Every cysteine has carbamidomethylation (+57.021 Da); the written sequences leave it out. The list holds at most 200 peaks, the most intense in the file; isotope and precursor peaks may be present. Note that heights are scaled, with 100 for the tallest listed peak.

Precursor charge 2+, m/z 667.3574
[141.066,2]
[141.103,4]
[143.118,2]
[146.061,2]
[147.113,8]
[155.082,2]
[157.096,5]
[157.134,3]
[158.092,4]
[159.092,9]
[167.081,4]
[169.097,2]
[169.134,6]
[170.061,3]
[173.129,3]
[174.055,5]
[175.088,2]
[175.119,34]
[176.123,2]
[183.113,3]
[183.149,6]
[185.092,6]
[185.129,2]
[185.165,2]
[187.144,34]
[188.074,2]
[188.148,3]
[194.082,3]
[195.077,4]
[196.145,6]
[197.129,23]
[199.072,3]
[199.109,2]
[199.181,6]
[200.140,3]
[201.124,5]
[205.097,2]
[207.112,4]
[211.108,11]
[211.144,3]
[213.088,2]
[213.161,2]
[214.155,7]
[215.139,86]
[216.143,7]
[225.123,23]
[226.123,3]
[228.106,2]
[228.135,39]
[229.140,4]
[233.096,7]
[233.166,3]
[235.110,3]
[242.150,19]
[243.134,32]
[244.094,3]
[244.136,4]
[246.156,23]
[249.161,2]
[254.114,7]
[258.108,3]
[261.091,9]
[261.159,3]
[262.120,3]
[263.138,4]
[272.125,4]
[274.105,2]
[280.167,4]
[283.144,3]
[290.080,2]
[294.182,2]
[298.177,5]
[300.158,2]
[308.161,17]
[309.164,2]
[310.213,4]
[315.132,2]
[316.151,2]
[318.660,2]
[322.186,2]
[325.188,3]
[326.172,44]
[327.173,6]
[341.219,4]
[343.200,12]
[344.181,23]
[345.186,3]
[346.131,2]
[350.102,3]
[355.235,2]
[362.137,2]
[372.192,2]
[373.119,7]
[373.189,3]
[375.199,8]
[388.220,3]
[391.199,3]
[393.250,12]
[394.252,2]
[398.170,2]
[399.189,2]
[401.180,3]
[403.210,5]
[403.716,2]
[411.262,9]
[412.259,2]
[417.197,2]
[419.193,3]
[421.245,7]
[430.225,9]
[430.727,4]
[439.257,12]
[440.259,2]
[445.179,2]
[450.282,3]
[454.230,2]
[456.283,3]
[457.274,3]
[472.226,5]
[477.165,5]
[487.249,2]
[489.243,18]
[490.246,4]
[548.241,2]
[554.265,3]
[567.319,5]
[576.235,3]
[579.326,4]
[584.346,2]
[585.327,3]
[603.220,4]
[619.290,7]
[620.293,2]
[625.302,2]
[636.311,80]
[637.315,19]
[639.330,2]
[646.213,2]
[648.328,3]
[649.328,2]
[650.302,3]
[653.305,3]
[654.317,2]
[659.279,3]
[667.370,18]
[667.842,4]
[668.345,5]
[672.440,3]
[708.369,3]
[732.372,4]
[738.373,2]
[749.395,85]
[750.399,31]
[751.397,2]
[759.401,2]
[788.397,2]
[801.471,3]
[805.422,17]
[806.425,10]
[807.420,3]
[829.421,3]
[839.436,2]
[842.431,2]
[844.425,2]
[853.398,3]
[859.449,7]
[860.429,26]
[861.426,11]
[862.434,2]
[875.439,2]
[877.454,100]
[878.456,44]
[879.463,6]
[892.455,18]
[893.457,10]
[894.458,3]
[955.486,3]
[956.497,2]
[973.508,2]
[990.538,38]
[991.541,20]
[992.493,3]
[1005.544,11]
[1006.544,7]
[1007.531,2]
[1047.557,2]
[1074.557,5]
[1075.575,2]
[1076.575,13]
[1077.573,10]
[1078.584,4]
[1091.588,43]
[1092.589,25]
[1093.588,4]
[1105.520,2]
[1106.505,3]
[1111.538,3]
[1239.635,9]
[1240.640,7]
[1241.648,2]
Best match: ELTLQIFNEAR
P(correct): 99%
Chemical formula: C59H96N16O19
Explained intensity: 59%
Order taken from the database: E1-L2
Peak identities: 158.09 [y1-NH3] | 175.12 [y1] | 176.12 [y1 13C] | 214.16 [int LQ-CO] | 215.14 [a2] | 216.14 [a2 13C] | 225.12 [b2-H2O] | 233.17 [int IF-CO] | 242.15 [int LQ] | 243.13 [b2] | 244.09 [int NE] | 244.14 [b2 13C] | 246.16 [y2] | 261.16 [int IF] | 262.12 [int FN] | 315.13 [int NEA] | 318.66 [y5²⁺] | 325.19 [int TLQ-H2O] | 326.17 [b3-H2O] | 327.17 [b3-H2O 13C] | 343.20 [int TLQ] | 344.18 [b3] | 345.19 [b3 13C] | 355.24 [int LQI] | 375.20 [y3] | 430.23 [y7-H2O²⁺] | 430.73 [y7-H2O²⁺ 13C] | 439.26 [b4-H2O] | 440.26 [b4-H2O 13C] | 456.28 [int LTLQ] | 489.24 [y4] | 490.25 [y4 13C] | 567.32 [b5-H2O] | 585.33 [b5] | 619.29 [y5-NH3] | 620.29 [y5-NH3 13C] | 636.31 [y5] | 637.32 [y5 13C] | 732.37 [y6-NH3] | 749.40 [y6] | 750.40 [y6 13C] | 751.40 [y6 13C2] | 859.45 [y7-H2O] | 860.43 [y7-NH3] | 861.43 [y7-NH3 13C] | 862.43 [y7-NH3 13C2] | 877.45 [y7] | 878.46 [y7 13C] | 879.46 [y7 13C2] | 973.51 [y8-NH3] | 990.54 [y8] | 991.54 [y8 13C] | 1074.56 [y9-NH3] | 1091.59 [y9] | 1092.59 [y9 13C] | 1093.59 [y9 13C2]

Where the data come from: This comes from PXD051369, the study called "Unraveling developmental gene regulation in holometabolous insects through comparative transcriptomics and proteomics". Sample species: Bombyx mori. Experimental condition: material: whole animal; time: egg, freshly laid (white); stage: egg. The protease here was trypsin. Spectra were acquired by HCD fragmentation; the instrument was Orbitrap Exploris 480.